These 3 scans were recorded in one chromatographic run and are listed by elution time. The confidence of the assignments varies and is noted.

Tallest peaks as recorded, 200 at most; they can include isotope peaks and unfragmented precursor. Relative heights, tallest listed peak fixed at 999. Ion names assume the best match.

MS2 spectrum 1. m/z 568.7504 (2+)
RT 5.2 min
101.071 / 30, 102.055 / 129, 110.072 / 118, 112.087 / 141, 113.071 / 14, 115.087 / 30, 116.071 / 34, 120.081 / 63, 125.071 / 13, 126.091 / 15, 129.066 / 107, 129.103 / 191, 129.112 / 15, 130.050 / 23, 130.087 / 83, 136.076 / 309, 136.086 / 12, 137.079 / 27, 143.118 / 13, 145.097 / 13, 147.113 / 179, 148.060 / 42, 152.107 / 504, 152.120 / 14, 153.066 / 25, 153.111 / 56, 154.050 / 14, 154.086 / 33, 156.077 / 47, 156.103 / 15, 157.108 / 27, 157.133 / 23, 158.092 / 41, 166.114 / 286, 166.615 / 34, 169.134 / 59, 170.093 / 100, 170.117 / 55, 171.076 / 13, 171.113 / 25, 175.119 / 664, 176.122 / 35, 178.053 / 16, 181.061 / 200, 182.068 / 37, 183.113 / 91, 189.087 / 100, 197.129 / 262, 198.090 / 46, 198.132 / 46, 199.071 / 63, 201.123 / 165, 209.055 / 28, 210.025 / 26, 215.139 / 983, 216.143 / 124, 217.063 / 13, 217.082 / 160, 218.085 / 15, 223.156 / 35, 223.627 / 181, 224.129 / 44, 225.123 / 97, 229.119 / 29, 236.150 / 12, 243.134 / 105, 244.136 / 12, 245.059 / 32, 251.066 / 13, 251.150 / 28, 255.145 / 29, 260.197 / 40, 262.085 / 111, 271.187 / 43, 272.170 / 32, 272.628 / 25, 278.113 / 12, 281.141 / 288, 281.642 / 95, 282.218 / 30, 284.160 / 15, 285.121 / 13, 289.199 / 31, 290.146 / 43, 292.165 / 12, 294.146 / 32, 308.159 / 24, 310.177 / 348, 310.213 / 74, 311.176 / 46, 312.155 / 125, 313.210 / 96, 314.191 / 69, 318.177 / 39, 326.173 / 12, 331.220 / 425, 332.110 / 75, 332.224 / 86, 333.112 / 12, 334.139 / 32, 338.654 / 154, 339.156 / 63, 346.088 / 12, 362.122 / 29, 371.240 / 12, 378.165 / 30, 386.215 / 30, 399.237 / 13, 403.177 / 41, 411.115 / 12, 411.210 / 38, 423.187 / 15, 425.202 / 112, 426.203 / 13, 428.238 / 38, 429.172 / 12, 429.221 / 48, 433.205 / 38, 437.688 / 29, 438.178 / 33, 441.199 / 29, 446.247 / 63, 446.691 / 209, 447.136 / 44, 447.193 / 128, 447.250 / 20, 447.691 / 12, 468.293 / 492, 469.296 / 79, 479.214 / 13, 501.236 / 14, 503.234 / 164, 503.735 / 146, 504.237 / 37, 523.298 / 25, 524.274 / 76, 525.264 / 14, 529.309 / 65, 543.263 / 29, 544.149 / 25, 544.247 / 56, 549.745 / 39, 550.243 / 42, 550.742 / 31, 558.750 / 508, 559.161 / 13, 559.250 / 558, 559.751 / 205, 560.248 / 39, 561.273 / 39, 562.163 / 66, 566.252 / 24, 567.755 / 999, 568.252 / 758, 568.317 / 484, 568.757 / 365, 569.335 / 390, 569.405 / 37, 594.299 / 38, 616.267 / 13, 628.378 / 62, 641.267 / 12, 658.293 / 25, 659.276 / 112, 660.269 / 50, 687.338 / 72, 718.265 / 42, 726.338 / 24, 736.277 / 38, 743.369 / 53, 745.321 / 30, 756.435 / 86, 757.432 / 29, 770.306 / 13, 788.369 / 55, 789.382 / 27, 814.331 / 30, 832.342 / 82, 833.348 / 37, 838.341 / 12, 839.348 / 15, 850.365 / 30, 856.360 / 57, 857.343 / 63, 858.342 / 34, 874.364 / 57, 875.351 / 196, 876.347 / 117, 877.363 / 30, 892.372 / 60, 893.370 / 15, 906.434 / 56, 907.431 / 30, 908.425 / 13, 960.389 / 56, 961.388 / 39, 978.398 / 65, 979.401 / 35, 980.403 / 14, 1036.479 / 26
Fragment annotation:
147.113 y(1) +K
310.177 y(2) +Y
425.202 y(3) +D
524.274 y(4) +V
687.338 y(5) +Y
788.369 y(6) +T
262.085 b(2) +NM(ox)
129.103 y(1)-H2O
130.087 y(1)-NH3
292.165 y(2)-H2O
198.090 b(2)-CH4SO
245.059 b(2)-NH3
285.121 b(3)-CH4SO
136.076 immonium Y
137.079 immonium Y iso1
426.203 y(3) iso1
Proposed peptide: NM(ox)STYVDYK, probability 0.90

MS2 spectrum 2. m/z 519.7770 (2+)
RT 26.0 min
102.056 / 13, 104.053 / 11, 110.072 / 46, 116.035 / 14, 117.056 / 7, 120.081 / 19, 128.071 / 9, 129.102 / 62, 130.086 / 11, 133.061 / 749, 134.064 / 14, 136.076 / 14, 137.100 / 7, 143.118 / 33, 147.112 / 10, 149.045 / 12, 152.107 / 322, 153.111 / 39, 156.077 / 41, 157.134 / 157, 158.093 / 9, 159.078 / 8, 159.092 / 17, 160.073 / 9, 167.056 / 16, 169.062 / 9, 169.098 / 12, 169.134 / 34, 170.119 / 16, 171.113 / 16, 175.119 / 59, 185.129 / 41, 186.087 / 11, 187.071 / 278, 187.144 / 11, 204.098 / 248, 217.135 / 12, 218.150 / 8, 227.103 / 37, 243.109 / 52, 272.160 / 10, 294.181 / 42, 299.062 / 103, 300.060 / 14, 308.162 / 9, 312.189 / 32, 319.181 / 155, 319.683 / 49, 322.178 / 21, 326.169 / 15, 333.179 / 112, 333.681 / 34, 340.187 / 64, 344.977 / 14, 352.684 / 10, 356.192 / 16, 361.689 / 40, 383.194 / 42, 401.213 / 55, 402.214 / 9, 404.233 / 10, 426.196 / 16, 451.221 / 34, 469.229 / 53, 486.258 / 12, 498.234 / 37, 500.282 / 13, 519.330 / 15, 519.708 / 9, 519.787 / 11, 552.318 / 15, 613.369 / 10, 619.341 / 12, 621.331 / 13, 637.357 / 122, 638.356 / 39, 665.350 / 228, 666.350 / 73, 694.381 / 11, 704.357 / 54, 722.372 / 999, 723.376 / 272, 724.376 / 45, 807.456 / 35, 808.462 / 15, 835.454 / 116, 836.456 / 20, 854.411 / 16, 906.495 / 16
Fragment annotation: no assignments
Proposed peptide: no peptide assigned

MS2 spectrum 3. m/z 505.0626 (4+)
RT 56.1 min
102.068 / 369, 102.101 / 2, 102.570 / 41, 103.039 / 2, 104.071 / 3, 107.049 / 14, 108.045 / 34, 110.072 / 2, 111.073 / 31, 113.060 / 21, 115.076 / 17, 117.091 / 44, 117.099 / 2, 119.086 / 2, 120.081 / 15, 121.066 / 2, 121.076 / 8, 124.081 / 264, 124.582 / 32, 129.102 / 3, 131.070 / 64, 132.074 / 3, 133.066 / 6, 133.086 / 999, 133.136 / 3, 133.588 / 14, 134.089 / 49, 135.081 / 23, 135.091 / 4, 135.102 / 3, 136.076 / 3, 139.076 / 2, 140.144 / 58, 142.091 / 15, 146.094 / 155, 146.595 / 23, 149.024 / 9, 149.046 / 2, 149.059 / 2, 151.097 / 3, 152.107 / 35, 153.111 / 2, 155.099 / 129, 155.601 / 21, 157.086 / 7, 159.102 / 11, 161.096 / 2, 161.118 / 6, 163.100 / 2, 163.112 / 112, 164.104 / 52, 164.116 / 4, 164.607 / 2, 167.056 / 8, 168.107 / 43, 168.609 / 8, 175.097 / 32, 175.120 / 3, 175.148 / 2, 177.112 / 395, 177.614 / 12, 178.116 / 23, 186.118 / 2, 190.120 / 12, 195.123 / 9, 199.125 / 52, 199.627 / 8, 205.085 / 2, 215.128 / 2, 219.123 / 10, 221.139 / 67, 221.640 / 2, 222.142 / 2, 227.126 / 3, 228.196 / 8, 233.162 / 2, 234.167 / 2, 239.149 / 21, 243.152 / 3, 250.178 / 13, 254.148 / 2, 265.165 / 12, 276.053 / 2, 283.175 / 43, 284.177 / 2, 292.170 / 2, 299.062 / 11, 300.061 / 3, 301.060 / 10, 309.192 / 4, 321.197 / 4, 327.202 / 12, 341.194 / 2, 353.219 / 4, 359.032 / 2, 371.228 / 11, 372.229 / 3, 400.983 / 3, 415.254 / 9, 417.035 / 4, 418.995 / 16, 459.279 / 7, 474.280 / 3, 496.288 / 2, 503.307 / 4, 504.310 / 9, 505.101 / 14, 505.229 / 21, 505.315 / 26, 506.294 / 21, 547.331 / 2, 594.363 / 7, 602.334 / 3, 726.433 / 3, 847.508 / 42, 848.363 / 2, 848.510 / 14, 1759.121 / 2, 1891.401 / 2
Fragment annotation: no assignments
Proposed peptide: unknown

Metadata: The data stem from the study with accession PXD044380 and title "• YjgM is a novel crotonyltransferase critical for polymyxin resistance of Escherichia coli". The material is from Escherichia coli. Sample conditions: material: whole-cell protein; genotype: wild type; extract: crotonyl-lysine peptide enrichment. The proteins underwent trypsin digestion. The fragmentation method was HCD, and the measurements were made on Q Exactive.